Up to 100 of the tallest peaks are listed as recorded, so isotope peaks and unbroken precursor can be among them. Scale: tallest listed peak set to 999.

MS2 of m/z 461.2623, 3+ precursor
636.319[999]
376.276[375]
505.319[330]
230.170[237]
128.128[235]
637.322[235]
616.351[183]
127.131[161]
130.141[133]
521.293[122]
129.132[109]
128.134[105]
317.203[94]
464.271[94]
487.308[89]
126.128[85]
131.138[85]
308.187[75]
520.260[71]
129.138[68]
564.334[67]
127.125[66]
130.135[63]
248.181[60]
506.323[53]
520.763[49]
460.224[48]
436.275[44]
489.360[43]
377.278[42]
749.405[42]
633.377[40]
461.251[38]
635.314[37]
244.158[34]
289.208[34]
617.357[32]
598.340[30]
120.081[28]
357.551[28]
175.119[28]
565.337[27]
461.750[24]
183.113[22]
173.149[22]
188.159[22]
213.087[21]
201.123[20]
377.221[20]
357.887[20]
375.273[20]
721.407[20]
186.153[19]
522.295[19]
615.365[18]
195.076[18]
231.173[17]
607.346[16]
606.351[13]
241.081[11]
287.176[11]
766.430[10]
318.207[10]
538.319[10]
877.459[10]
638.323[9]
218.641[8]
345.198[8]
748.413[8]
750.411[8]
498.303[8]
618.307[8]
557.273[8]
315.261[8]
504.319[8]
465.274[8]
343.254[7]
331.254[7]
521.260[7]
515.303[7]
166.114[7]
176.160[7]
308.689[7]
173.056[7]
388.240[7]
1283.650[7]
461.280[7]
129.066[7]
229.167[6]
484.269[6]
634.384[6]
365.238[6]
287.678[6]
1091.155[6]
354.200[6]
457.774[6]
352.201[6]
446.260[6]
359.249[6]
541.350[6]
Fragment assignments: 120.081 = imm. F | 126.128 = reporter ion | 127.125 = reporter ion | 127.131 = reporter ion | 128.128 = reporter ion | 128.134 = reporter ion | 129.132 = reporter ion | 129.138 = reporter ion | 130.135 = reporter ion | 130.141 = reporter ion | 131.138 = reporter ion | 173.056 = GD internal | 230.170 = tag ion | 231.173 = tag ion M+1 | 244.158 = y2-H2O(2+) | 289.208 = a1 | 308.187 = y3-H2O(2+) | 308.689 = y3-H2O(2+) M+1 | 317.203 = b1 | 318.207 = b1 M+1 | 359.249 = y1-NH3 | 376.276 = y1 | 377.278 = y1 M+1 | 436.275 = a2 | 446.260 = b2-H2O | 464.271 = b2 | 465.274 = b2 M+1 | 487.308 = y2-H2O | 505.319 = y2 | 506.323 = y2 M+1 | 521.293 = b3 | 522.295 = b3 M+1 | 615.365 = y3-H2O | 616.351 = y3-NH3 | 617.357 = y3-NH3 M+1 | 618.307 = b4-H2O | 633.377 = y3 | 634.384 = y3 M+1 | 636.319 = b4 | 637.322 = b4 M+1 | 638.323 = b4 M+2 | 721.407 = a5 | 749.405 = b5 | 750.411 = b5 M+1 | 877.459 = b6
Candidate: (tmt)-SFGDLQEK(tmt)
Posterior probability: 0.99
Chemical formula: C56[13C]8H102N12[15N]2O19
Monoisotopic mass: 1380.7655 Da
Precursor mass error: -0.3 ppm
From protein: Collagen alpha-3(VI) chain (COL6A3, P12111)
Protein positions: 407-414
Species: Homo sapiens
Residues the ladder does not order: none

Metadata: The origin of the sample is Homo sapiens. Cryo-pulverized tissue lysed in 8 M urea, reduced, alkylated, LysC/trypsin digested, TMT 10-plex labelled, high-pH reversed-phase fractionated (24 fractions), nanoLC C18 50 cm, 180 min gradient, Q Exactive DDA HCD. Sample conditions: material: lung tissue; clinical group: never-smoker lung adenocarcinoma without EGFR or ALK alteration; extract: tryptic peptides, high-pH reversed-phase fraction, global proteome; fraction: 17. The protease used was trypsin. Fragmentation was carried out by HCD, with Q Exactive as the instrument.